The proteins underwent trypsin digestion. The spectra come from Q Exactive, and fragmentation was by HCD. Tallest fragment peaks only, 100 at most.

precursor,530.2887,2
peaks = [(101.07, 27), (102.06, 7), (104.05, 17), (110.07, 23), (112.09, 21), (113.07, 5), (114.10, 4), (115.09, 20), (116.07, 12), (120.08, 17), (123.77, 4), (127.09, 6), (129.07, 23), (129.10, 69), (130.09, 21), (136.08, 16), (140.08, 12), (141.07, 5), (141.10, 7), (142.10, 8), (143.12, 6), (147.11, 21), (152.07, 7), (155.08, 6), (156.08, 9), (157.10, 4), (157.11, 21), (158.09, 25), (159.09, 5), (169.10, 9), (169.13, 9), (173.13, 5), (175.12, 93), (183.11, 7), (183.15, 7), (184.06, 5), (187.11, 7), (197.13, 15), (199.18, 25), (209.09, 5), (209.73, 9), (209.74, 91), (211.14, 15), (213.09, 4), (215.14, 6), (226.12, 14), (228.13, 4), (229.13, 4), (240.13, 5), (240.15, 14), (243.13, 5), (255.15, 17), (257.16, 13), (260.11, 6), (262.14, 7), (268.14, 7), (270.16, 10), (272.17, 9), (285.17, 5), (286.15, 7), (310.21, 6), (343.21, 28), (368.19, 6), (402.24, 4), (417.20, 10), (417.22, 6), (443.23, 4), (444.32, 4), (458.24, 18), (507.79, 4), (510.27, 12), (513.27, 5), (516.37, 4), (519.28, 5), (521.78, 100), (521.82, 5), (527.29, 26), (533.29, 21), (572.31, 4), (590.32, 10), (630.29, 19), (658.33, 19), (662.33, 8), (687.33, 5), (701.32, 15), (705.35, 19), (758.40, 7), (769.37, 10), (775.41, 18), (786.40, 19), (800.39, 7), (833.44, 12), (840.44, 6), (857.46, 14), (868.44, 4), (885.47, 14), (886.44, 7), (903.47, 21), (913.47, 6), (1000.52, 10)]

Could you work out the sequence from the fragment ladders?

The 2+ precursor ion, m/z 530.2887, has neutral mass 1058.563 Da.

The y-ion series, read from the C-terminus, with a start of 19.018 (water plus a proton):
y1 175.12: +156.10 = R
y3 402.24: +227.12 = a gap, perhaps A + R, or L/I + N, or Q + V
y4 533.29: +131.05 = M
y5 662.33: +129.04 = E
y6 775.41: +113.08 = L/I
y7 903.47: +128.06 = Q
Whole peptide (MH+) minus the last y ion: 156.10 = R

b ions in order from the N-terminus, measured from a proton (1.007):
b2 285.17: +284.16 = a gap, perhaps Q + R
b4 527.29: +242.12 = a gap, perhaps E + L/I, or K + N, or N + Q
b5 658.33: +131.04 = M
b6 786.40: +128.07 = Q
b7 885.47: +99.07 = V
From the last b ion to the whole peptide (MH+ - H2O): 156.09 = R

matched_peptide = RQLEMQVR; calculated_mass = 1058.565 Da. The ladders do not distinguish L from I.

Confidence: 99%
Labelled peaks:
521.78 precursor-NH3++
175.12 y1
101.07 Imm-Q
527.29 b4
158.09 y1-NH3
903.47 y7
112.09 Imm-R-NH3
533.29 y4
157.11 y1-H2O
786.40 b6
658.33 b5
775.41 y6
104.05 Imm-M
255.15 b4-H2O++
857.46 a7
885.47 b7
257.16 y2-NH3
510.27 b4-NH3
769.37 b6-NH3
662.33 y5
758.40 a6
102.06 Imm-E
886.44 y7-NH3
268.14 b2-NH3
285.17 b2
868.44 b7-NH3
443.23 b7++
402.24 y3